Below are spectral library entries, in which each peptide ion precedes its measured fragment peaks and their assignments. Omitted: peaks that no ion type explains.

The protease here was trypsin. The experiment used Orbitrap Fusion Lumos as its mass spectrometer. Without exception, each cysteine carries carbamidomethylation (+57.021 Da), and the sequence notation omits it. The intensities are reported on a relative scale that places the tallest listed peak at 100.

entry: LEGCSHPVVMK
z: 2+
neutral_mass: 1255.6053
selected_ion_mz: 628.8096
peakList:
  1014.48: 100.0  # y9
  573.34: 63.8  # y5
  215.14: 59.9  # a2
  1143.54: 35.2  # y10
  278.15: 33.8  # y2
  243.13: 29.5  # b2
  147.11: 29.2  # y1
  797.43: 23.8  # y7
  129.10: 22.5  # y1-H2O
  979.46: 18.6  # b9
  130.09: 16.8  # y1-NH3
  684.28: 16.2  # b6
  377.22: 15.9  # y3
  1125.52: 15.9  # y10-H2O
  656.29: 12.2  # a6
  880.40: 12.0  # b8
  710.41: 12.0  # y6
  1110.51: 9.4  # b10
  296.20: 9.2  # PVV internal
  104.05: 7.9  # M immonium
  197.13: 7.7  # PV internal
  951.47: 6.8  # a9
  442.15: 6.6  # GCSH internal
  957.48: 6.5  # y8
  300.16: 6.3  # b3
  110.07: 5.8  # H immonium
  666.26: 5.8  # b6-H2O
  479.24: 5.1  # y8++
  852.40: 4.8  # a8
  102.05: 3.7  # E immonium
  260.14: 3.6  # y2-H2O
Reliability: confident

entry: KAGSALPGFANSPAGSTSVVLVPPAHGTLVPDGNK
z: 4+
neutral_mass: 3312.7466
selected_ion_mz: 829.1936
peakList:
  1302.68: 100.0  # y13
  528.31: 17.8  # b6
  530.25: 14.9  # y5
  900.49: 13.8  # b10
  1101.57: 12.5  # b12
  1205.62: 8.7  # y12
  1401.75: 7.1  # y14
  682.39: 5.5  # b8
  1284.67: 5.2  # y13-H2O
  318.18: 4.7  # y3
  1014.54: 4.6  # b11
  574.26: 4.1  # PGFANS internal
  129.10: 3.9  # y1-H2O
  1083.55: 3.8  # b12-H2O
  487.23: 3.7  # PGFAN internal
  213.16: 3.5  # VL internal
  500.32: 3.4  # a6
  1613.89: 3.2  # y16
  226.12: 3.0  # PAG internal
  872.50: 3.0  # a10
  286.18: 3.0  # SVV internal
  120.08: 2.8  # b3-H2O++
  510.30: 2.8  # b6-H2O
  415.23: 2.6  # b5
  399.26: 2.3  # SVVL internal
  312.23: 2.1  # VVL internal
  313.15: 2.1  # SPAG internal
  513.23: 1.9  # y5-NH3
  1084.54: 1.9  # b12-NH3
  302.15: 1.9  # PGF internal
  373.19: 1.8  # PGFA internal
  185.17: 1.8  # VL-CO internal
  403.21: 1.6  # PPAH internal
  1514.83: 1.6  # y15
  266.15: 1.5  # PPA internal
  1037.53: 1.5  # y10
  629.32: 1.4  # y6
  169.10: 1.4  # PA internal
  147.11: 1.4  # y1
  414.20: 1.4  # PAGST internal
  141.10: 1.4  # PA-CO internal
  1108.57: 1.4  # y11
  202.08: 1.3  # NS internal
  387.22: 1.2  # TSVV internal
  329.18: 1.1  # GSAL internal
  261.16: 1.1  # y2
  344.19: 1.0  # b4
  155.08: 1.0  # PG internal
Reliability: confident

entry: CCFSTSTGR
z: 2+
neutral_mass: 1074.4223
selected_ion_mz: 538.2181
peakList:
  755.37: 100.0  # y7
  608.30: 68.1  # y6
  321.07: 28.7  # b2
  521.27: 24.9  # y5
  420.22: 18.1  # y4
  915.40: 17.4  # y8
  133.04: 16.7  # a1
  120.08: 15.4  # F immonium
  737.35: 7.2  # y7-H2O
  468.13: 6.6  # b3
  293.07: 6.5  # a2
  333.19: 5.5  # y3
  175.12: 5.0  # y1
  232.14: 3.4  # y2
  215.11: 1.9  # y2-NH3
  158.09: 1.8  # y1-NH3
  112.09: 1.6  # R-NH3 immonium
  898.37: 1.5  # y8-NH3
Reliability: confident

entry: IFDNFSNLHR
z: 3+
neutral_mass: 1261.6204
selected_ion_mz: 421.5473
peakList:
  120.08: 100.0  # F immonium
  626.34: 67.2  # y5
  773.40: 39.8  # y6
  539.30: 27.1  # y4
  175.12: 26.8  # y1
  312.18: 25.6  # y2
  887.45: 24.5  # y7
  233.16: 20.9  # a2
  1002.47: 19.4  # y8
  230.08: 17.9  # DN internal
  263.10: 14.2  # FD internal
  425.26: 14.2  # y3
  235.11: 12.0  # FS internal
  985.45: 11.0  # y8-NH3
  377.14: 10.4  # FDN internal
  609.31: 8.5  # y5-NH3
  217.10: 8.1  # FS-H2O internal
  234.12: 7.9  # NF-CO internal
  110.07: 7.4  # H immonium
  870.42: 5.2  # y7-NH3
  202.08: 4.2  # SN internal
  295.15: 4.0  # y2-NH3
  756.38: 3.8  # y6-NH3
  349.15: 3.8  # NFS internal
  522.28: 3.8  # y4-NH3
  262.12: 3.6  # NF internal
  608.33: 2.9  # y5-H2O
  158.09: 2.0  # y1-NH3
  376.19: 1.9  # b3
  435.72: 1.9  # y7-NH3++
  331.14: 1.8  # NFS-H2O internal
  207.11: 1.8  # FS-CO internal
  313.67: 1.6  # y5++
  575.27: 1.6  # y9++
  452.22: 1.5  # SNLH internal
  112.09: 1.5  # R-NH3 immonium
  378.70: 1.4  # y6-NH3++
  378.20: 1.3  # y6-H2O++
  755.40: 1.3  # y6-H2O
  157.11: 1.0  # y1-H2O
Reliability: confident

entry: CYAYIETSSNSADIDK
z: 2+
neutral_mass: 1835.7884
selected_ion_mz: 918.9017
peakList:
  395.14: 100.0  # b3
  296.11: 72.9  # a2
  324.10: 45.3  # b2
  1166.51: 28.6  # y11
  1279.59: 21.5  # y12
  1037.47: 19.9  # y10
  936.42: 14.6  # y9
  648.32: 11.1  # y6
  490.25: 11.0  # y4
  849.39: 10.2  # y8
  262.14: 9.3  # y2
  136.08: 8.8  # Y immonium
  1442.66: 8.5  # y13
  530.21: 8.0  # a4
  558.20: 7.9  # b4
  133.04: 7.7  # a1
  561.28: 6.5  # y5
  762.36: 6.4  # y7
  235.11: 5.9  # YA internal
  375.22: 5.3  # y3
  1148.51: 4.7  # y11-H2O
  207.11: 3.8  # YA-CO internal
  398.17: 3.7  # YAY internal
  147.11: 3.4  # y1
  249.16: 3.3  # YI-CO internal
  388.14: 3.2  # NSAD internal
  1149.49: 3.0  # y11-NH3
  377.13: 2.9  # b3-H2O
  202.08: 2.4  # SN internal
  277.15: 2.2  # YI internal
  129.10: 1.9  # y1-H2O
  348.19: 1.8  # AYI internal
  1019.47: 1.7  # y10-H2O
  367.14: 1.7  # a3
  243.13: 1.6  # IE internal
  130.09: 1.6  # y1-NH3
  745.33: 1.6  # y7-NH3
  1261.59: 1.4  # y12-H2O
  201.12: 1.3  # DI-CO internal
  540.19: 1.3  # b4-H2O
  643.29: 1.3  # a5
  1425.63: 1.3  # y13-NH3
  376.14: 1.2  # SSNS internal
  289.11: 1.2  # SSN internal
  800.32: 1.1  # b6
  229.12: 1.1  # DI internal
  671.28: 1.0  # b5
  1020.44: 1.0  # y10-NH3
  832.36: 1.0  # y8-NH3
Reliability: confident

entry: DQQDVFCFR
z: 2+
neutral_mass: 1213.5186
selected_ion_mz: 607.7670
peakList:
  629.29: 100.0  # y4
  843.38: 87.7  # y6
  971.44: 85.5  # y7
  728.35: 57.9  # y5
  244.09: 46.5  # b2
  482.22: 37.7  # y3
  953.43: 24.1  # y7-H2O
  954.41: 23.6  # y7-NH3
  227.07: 20.2  # b2-NH3
  322.19: 14.3  # y2
  226.08: 13.4  # b2-H2O
  175.12: 12.5  # y1
  355.12: 11.6  # b3-NH3
  470.15: 9.4  # b4-NH3
  487.18: 8.7  # b4
  101.07: 8.1  # Q immonium
  465.19: 7.5  # y3-NH3
  1081.48: 7.0  # y8-H2O
  120.08: 7.0  # F immonium
  612.26: 6.0  # y4-NH3
  308.11: 5.8  # FC internal
  372.15: 5.7  # b3
  216.10: 5.6  # a2
  305.16: 4.4  # y2-NH3
  343.16: 3.6  # QDV internal
  1082.47: 3.0  # y8-NH3
  826.35: 2.9  # y6-NH3
  187.11: 2.8  # DV-CO internal
  158.09: 2.0  # y1-NH3
  354.14: 1.7  # b3-H2O
  469.17: 1.6  # b4-H2O
  407.18: 1.6  # VFC internal
  586.25: 1.2  # b5
  133.04: 1.2  # C(cam) immonium
  215.10: 1.1  # DV internal
Reliability: confident